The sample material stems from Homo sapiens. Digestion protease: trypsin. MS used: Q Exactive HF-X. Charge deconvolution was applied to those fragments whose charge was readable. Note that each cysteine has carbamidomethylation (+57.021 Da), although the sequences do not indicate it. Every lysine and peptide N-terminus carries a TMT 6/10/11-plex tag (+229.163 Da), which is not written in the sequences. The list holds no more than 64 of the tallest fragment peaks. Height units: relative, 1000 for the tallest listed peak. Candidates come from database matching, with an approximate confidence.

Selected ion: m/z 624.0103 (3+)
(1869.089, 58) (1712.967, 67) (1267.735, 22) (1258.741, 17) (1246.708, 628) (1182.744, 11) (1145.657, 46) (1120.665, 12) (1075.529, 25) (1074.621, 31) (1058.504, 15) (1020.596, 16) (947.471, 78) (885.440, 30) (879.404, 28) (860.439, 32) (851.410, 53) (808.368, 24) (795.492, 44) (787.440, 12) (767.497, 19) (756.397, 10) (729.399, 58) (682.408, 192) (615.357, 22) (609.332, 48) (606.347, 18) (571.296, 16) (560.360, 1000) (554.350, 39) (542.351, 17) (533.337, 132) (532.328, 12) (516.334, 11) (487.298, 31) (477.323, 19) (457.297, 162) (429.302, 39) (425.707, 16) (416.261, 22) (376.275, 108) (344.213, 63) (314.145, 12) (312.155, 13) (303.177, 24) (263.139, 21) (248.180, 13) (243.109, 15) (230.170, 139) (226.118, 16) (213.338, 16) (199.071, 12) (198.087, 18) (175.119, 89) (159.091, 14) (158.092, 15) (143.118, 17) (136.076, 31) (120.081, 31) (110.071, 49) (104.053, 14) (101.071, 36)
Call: NIPAGLQSMNQALQR, high
Theoretical neutral mass: 1869.0094 Da
Mass error: -0.2 ppm
Bonds covered: 13 of 14
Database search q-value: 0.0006
Residues whose order the peaks leave open: A4-G5
Peak assignments: 101.071 Q immonium, 104.053 M immonium, 158.092 y1-NH3, 175.119 y1, 226.118 internal-PAG, 230.170 whole tag, 303.177 y2, 314.145 internal-NQA, 344.213 b1, 416.261 y3, 429.302 a2, 457.297 b2, 487.298 y4, 554.350 b3, 615.357 y5, 682.408 b5, 729.399 y6, 767.497 a6, 795.492 b6, 860.439 y7, 947.471 y8, 1058.504 y9-NH3, 1075.529 y9